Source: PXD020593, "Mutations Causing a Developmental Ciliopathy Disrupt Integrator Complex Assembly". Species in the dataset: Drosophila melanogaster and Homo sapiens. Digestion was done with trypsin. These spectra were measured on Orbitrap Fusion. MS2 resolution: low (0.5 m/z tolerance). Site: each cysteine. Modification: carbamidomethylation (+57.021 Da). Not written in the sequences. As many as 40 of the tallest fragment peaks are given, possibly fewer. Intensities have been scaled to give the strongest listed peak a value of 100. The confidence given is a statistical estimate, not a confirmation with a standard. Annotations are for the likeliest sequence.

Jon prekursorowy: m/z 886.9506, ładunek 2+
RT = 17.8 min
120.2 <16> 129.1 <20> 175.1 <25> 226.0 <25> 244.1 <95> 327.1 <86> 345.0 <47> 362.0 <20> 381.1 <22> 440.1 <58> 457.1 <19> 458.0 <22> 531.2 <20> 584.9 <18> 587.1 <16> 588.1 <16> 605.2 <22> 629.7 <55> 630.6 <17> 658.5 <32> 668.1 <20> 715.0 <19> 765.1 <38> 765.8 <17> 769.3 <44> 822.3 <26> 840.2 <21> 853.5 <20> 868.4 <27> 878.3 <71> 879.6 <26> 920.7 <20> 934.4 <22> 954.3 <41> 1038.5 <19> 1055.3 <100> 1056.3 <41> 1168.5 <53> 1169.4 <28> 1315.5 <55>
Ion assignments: 175.1 (y1), 531.2 (y4), 668.1 (y5), 769.3 (y6), 840.2 (y7), 954.3 (y8), 1055.3 (y9), 1168.5 (y10), 584.9 (y10^2), 1315.5 (y11), 658.5 (y11^2), 715.0 (y12^2), 765.1 (y13^2), 244.1 (b2), 345.0 (b3), 458.0 (b4), 605.2 (b5), 822.3 (y7-H2O), 1038.5 (y9-NH3), 226.0 (b2-H2O), 327.1 (b3-H2O), 440.1 (b4-H2O), 587.1 (b5-H2O), 588.1 (b5-NH3), 120.2 (imm. F), 1056.3 (y9 iso1), 1169.4 (y10 iso1)
Sequence: NETIFITNATHEQVR - 99%
Modified residues: none
Chemical formula: C76H121N23O26
Error: +0.8 ppm
Share of listed intensity explained: 74%
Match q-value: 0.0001
Protein match: Nuclear RNA export factor 1 (sbr, Q9U1H9)
Residues: 524-538
Species: Drosophila melanogaster
Observed mass: 1771.887 Da